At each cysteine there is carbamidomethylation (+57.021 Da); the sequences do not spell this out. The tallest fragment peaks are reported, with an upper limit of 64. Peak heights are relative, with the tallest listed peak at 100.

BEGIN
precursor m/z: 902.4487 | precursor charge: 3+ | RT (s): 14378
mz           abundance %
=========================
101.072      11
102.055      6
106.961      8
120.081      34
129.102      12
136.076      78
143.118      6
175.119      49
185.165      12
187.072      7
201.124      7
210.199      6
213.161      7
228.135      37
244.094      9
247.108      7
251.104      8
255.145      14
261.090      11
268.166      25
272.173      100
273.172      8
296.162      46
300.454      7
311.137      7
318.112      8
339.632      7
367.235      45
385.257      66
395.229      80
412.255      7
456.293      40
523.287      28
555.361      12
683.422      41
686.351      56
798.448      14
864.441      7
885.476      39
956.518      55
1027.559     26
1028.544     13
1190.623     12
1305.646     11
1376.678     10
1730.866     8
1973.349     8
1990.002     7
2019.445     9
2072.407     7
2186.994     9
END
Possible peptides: {"(-17.03)-QALVQYMEGLNVADYAASDQVALPR": "99%"}
Mass error: +2.8 ppm
Bond coverage: 17 of 24
Assignments: immonium Q (101.072), immonium E (102.055), immonium Y (136.076), y1 (175.119), int(LV-CO) (185.165), int(EG) (187.072), int(LV) (213.161), int(VQ) (228.135), int(DQ) (244.094), y2-NH3 (255.145), int(ME) (261.090), a3 (268.166), y2 (272.173), b3 (296.162), int(MEG) (318.112), a4 (367.235), y3 (385.257), b4 (395.229), int(ALVQ) (412.255), y4 (456.293), b5 (523.287), y5 (555.361), y6 (683.422), b6 (686.351), y7 (798.448), y8 (885.476), y9 (956.518), y10 (1027.559), y11 (1190.623), y12 (1305.646), y13 (1376.678)

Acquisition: Sample from Homo sapiens. Experimental condition: strain: HUVEC (primary human umbilical vein endothelial cells); material: endothelial cells; treatment: interleukin 1-beta; extract: nuclear protein fraction; method: label-free DDA, Q Exactive. Digestion protease: trypsin. Tandem mass spectra were obtained by HCD.